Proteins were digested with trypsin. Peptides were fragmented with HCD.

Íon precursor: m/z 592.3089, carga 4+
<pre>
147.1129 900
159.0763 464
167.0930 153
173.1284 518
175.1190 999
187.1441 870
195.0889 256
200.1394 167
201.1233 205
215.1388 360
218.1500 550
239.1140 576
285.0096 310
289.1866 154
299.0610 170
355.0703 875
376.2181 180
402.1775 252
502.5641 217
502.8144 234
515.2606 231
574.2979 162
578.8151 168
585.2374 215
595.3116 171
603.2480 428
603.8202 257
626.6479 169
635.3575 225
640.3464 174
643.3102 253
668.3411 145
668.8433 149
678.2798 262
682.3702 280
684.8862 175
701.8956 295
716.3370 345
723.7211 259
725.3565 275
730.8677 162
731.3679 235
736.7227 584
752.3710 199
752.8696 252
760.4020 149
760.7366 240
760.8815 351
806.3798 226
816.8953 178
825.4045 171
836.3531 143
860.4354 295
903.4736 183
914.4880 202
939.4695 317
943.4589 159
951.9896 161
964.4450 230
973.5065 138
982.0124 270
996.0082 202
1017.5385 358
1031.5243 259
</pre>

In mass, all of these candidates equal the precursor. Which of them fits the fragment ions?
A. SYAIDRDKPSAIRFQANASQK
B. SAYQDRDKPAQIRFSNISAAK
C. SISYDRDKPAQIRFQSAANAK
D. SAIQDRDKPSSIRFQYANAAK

B = SAYQDRDKPAQIRFSNISAAK. Match counts for b and y ions: 3 for A, 14 for B, 5 for C and 6 for D.

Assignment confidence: high
Assignments: {"y1": 147.1129, "b2": 159.0763, "y2-H2O": 200.1394, "y2-NH3": 201.1233, "y2": 218.1500, "y3": 289.1866, "y4": 376.2181, "int DRDK": 515.2606, "b16³⁺": 626.6479, "y18³⁺": 682.3702, "y13²⁺": 701.8956, "y19³⁺": 736.7227, "y20³⁺": 760.4020, "y20³⁺ M+1": 760.7366, "b7": 836.3531, "b16²⁺": 939.4695, "b8": 964.4450, "b17²⁺": 996.0082}